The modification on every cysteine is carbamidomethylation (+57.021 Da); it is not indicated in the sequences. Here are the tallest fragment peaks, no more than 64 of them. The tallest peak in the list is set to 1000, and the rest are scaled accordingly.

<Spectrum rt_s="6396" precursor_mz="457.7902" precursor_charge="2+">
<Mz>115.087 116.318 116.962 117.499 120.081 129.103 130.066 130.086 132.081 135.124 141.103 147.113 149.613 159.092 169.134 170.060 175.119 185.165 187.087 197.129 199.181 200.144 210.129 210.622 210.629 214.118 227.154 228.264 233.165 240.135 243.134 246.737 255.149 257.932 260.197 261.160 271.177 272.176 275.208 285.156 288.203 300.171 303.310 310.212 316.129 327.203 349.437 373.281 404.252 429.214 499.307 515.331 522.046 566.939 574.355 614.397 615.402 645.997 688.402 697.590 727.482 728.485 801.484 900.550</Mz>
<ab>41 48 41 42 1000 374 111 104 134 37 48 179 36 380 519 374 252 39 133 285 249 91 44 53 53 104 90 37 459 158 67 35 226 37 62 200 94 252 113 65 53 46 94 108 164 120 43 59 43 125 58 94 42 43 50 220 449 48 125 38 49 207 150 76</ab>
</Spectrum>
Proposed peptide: WIIIELK - 80% / IIWELIK - 10%
Observed mass: 913.566 Da
Assignments under the best match: 147.113 = y1, 260.197 = y2, 615.402 = y5, 728.485 = y6, 300.171 = b2, 129.103 = y1-18, 130.086 = y1-17, 272.176 = a2, 159.092 = imm. W

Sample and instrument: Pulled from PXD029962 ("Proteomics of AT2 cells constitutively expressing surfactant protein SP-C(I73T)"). The sample derives from Mus musculus. Sample details: strain: C57BL/6J; material: isolated lung alveolar type 2 cells; genotype: Sftpc I73T knock-in (I73T/CreERT). Digest: trypsin. The instrument in this experiment was Q Exactive HF; ions were fragmented by HCD.